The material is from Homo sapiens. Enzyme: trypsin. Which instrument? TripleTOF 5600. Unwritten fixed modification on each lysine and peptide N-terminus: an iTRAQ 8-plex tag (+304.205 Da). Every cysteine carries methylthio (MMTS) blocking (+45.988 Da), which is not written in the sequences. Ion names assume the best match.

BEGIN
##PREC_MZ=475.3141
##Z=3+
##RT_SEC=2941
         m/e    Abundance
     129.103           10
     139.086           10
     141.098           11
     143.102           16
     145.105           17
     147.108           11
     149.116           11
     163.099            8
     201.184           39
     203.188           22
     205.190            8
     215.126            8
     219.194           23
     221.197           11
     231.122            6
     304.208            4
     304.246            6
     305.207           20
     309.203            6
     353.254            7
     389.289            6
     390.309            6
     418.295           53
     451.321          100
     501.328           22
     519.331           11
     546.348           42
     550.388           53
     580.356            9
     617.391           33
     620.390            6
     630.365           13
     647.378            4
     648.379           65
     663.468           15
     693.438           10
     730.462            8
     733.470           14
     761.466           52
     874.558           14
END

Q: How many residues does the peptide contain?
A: It has 7 residues.

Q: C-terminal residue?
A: Lysine, K.

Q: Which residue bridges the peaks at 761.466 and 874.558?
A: Here the gap is 113.092, a match for leucine or isoleucine (L/I) with its residue mass of 113.084.

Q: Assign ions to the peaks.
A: 451.321 is y1; 550.388 is y2; 663.468 is y3; 418.295 is b1; 648.379 is b3; 761.466 is b4; 874.558 is b5; 501.328 is b2-H2O; 630.365 is b3-H2O; 390.309 is a1; 620.390 is a3; 733.470 is a4

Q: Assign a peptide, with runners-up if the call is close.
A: LTELLVK
Match confidence: 0.95
Alternative assignments: n/a

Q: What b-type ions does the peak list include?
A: b1, b3, b4 and b5.

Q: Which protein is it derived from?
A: Sphingosine-1-phosphate lyase 1 (SGPL1, O95470), residues 156 to 162.